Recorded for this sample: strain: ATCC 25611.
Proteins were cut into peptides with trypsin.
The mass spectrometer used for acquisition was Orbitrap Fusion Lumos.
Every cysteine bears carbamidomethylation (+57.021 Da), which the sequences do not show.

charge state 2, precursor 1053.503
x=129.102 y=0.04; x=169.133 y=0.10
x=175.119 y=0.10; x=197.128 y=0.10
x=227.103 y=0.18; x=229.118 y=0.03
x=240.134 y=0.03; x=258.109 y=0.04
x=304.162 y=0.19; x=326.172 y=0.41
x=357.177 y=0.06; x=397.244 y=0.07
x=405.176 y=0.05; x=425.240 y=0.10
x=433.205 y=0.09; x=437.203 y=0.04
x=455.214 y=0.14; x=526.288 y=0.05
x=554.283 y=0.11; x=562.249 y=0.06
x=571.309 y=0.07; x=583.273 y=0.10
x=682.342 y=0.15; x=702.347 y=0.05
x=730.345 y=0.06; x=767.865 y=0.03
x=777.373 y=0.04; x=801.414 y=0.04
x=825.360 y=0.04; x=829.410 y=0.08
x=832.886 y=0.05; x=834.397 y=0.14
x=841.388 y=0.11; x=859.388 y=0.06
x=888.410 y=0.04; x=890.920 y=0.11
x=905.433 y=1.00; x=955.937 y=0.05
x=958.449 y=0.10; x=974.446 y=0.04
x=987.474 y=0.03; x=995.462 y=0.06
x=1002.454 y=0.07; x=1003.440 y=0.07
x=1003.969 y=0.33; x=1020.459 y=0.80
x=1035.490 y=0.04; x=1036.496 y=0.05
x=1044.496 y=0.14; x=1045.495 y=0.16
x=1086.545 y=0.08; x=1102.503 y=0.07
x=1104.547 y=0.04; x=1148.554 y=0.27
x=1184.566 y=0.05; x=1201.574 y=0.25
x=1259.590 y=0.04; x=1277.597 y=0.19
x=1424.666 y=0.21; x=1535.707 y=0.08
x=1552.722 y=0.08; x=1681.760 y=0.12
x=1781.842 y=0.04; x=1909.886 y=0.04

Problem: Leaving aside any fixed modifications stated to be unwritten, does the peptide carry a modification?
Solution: Yes. Present: deamidation on N10.

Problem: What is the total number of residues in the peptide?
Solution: The peptide is 18 residues long.

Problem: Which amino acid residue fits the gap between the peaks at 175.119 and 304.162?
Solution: The difference is 129.043, which corresponds to glutamate (E), residue mass 129.043.

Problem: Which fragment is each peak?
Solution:
175.12 → y1 +R
304.16 → y2 +E
433.21 → y3 +E
562.25 → y4 +E
777.37 → y6 +SK
834.40 → y7 +G
905.43 → y8 +A
1020.46 → y9 +N(+0.98)
1148.55 → y10 +K
1277.60 → y11 +E
1424.67 → y12 +F
1552.72 → y13 +Q
1681.76 → y14 +E
841.39 → y14^2+
890.92 → y15^2+ +V
1909.89 → y16 +E
1003.97 → y17^2+ +P
197.13 → b2 +VP
326.17 → b3 +E
425.24 → b4 +V
554.28 → b5 +E
682.34 → b6 +Q
829.41 → b7 +F
958.45 → b8 +E
1086.55 → b9 +K
1201.57 → b10 +N(+0.98)
888.41 → y8-NH3
1002.45 → y9-H2O
1003.44 → y9-NH3
1259.59 → y11-H2O
1535.71 → y13-NH3
767.87 → y13-H2O^2+
995.46 → y17-NH3^2+
169.13 → a2
397.24 → a4
526.29 → a5
801.41 → a7
1044.50 → prec-H2O^2+
227.10 → int. PE
229.12 → int. EV
258.11 → int. EQ
357.18 → int. VEQ
405.18 → int. EQF
455.21 → int. PEVE
583.27 → int. PEVEQ
730.35 → int. PEVEQF

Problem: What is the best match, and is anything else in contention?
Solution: VPEVEQFEKN(+0.98)AGSKEEER (confidence 99%)

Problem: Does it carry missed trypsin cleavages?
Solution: The peptide has 2, after K9 and K14.

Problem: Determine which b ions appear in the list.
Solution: b2, b3, b4, b5, b6, b7, b8, b9 and b10.